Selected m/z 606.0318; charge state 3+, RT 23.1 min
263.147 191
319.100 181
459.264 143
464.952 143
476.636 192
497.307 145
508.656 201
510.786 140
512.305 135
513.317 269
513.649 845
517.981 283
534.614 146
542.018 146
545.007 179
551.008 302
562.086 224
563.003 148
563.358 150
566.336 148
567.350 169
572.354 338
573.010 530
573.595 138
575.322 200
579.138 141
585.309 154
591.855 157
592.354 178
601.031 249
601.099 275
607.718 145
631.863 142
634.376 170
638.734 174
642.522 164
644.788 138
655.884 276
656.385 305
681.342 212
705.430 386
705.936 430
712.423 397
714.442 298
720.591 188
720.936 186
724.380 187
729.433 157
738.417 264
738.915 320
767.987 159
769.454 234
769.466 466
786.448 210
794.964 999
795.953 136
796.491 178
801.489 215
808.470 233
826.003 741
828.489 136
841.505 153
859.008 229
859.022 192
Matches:
1. VKLSKEAKQRLQQLF, probability 99%
Modified residues: none
Elemental formula: C82H142N24O22
Error: +0.3 ppm
From protein: Mitochondrial import receptor subunit TOM7 homolog (Tomm7, Q9D173)
Protein positions: 2-16
Measured neutral mass: 1815.074 Da
Labelled peaks:
794.964,y13 2+
826.003,b14 2+
573.010,y14 3+
769.466,b13 2+
705.936,b12 2+ isotope
705.430,b12 2+
738.915,y12 2+ isotope
738.417,y12 2+
859.008,y14 2+
786.448,y13-NH3 2+
566.336,y9 2+

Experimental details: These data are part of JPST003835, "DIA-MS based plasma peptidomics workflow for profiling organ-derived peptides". Derived from Mus musculus. Conditions of this sample: material: liver; extract: endogenous peptide extract. Proteolytic digestion was not part of the sample preparation. Measurements were performed with timsTOF HT as the instrument.